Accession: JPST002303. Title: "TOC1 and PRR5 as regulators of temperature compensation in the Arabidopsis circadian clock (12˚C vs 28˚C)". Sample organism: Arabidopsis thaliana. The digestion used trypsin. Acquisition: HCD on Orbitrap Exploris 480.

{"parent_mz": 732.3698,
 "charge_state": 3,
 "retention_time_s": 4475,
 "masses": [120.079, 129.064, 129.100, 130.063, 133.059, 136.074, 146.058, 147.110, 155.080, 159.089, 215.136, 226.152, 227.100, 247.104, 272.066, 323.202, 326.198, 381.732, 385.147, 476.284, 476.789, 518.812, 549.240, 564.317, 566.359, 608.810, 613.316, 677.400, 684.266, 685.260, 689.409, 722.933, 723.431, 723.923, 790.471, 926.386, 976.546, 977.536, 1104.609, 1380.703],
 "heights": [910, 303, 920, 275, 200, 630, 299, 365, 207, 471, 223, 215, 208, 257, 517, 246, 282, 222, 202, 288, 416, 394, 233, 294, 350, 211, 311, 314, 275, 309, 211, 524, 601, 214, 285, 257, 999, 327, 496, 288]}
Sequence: QC(cam)LENGIEFQGELLNFRK
Confidence in the match: 0.90
PTMs: carbamidomethylation on C2
Elemental formula: C96H151N27O30S
Error: +1.6 ppm
Explained intensity: 44%
Fragment annotation: y1 147.110, y4 564.317, y5 677.400, y6 790.471, y8 976.546, y9 1104.609, y11 1380.703, y1-H2O 129.100, b2-NH3 272.066, b3-NH3 385.147, b6-H2O 684.266, b6-NH3 685.260, b8-H2O 926.386, imm F 120.079